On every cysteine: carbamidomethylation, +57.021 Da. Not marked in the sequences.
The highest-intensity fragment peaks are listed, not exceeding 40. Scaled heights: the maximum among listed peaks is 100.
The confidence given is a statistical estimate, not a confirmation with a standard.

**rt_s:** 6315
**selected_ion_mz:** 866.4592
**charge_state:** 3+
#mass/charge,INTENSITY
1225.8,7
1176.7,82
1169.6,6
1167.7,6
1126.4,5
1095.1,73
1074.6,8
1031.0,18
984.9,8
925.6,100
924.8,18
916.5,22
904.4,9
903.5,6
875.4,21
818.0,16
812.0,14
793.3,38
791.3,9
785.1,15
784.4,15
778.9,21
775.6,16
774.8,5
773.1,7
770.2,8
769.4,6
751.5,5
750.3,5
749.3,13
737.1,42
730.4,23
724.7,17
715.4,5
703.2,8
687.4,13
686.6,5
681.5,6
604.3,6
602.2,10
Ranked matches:
  [+42.0106]-SFDRKDIGIKGLVLYTPNQYVE	very likely
Modifications: acetylation on the N-terminus
Elemental formula: C119H185N29O36
Bond coverage: 9 of 21
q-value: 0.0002
Protein match: Hydroxymethylglutaryl-CoA synthase (hcs1, P54874)
Taxon: Schizosaccharomyces pombe
Residues the ladder does not order: S1-D6, G8-I9, G11-V13, Y15-T16, P17-N18, Y20-E22
Explained peaks: b10++ = 602.2; b12++ or b18+++ = 687.4; y6+ = 749.3; y6+ M+1 = 750.3; b6+ = 791.3; b14++ = 793.3; b7+ = 904.4; b16-NH3++ or b16-H2O++ = 916.5; b18++ = 1031.0; b9+ = 1074.6; b19++ = 1095.1; y9+ = 1126.4

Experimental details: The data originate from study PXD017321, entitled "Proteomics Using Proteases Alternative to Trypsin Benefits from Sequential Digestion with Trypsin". Sample from Schizosaccharomyces pombe OY26. The sample: strain: oy26; material: whole cell lysate; extract: in-gel digest with GluC. Protein cleavage by Glu-C. The spectra come from LTQ Orbitrap Elite, and fragmentation was by CID. Fragment tolerance: 0.5 m/z.